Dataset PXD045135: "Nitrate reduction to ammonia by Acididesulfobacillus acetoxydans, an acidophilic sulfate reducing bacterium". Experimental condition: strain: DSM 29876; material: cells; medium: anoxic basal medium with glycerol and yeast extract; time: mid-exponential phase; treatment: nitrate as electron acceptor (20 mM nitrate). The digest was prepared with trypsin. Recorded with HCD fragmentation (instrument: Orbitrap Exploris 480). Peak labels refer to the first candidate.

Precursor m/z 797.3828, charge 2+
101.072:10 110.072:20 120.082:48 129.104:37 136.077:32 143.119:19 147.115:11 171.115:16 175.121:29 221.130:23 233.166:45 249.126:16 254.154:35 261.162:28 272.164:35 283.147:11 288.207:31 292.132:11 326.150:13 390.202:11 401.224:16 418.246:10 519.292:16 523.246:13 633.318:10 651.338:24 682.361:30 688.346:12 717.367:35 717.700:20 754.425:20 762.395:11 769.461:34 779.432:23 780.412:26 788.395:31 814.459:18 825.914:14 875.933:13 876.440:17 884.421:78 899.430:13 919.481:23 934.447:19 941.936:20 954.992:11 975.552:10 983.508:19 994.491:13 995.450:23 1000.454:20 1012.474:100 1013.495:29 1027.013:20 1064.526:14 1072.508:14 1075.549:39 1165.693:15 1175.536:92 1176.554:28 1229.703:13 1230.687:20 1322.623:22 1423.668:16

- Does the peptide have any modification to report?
  No, none to report.

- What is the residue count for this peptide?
  The peptide is 14 residues long.

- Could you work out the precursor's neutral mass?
  In daltons, 1592.751, from (m/z − 1.00728) × 2.

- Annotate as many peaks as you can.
  101.072 → immonium Q
120.082 → immonium F
136.077 → immonium Y
143.119 → a_2
171.115 → b_2
175.121 → y_1
221.130 → TF-CO internal
249.126 → TF internal
254.154 → b_3-H2O
272.164 → b_3
292.132 → YQ internal
401.224 → b_4-H2O
418.246 → y_4
519.292 → y_5
682.361 → y_6
788.395 → parent-H2O^2+
884.421 → y_8
995.450 → y_9-NH3
1012.474 → y_9
1175.536 → y_10
1176.554 → b_10
1322.623 → y_11
1423.668 → y_12

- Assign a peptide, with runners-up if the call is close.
  GITFYQSDYTSGVR - 99%

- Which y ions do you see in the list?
  y1, y4, y5, y6, y8, y9, y10, y11 and y12.

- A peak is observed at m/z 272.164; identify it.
  You are looking at b_3 at m/z 272.164, which corresponds to the first 3 residues (GIT), charge 1+.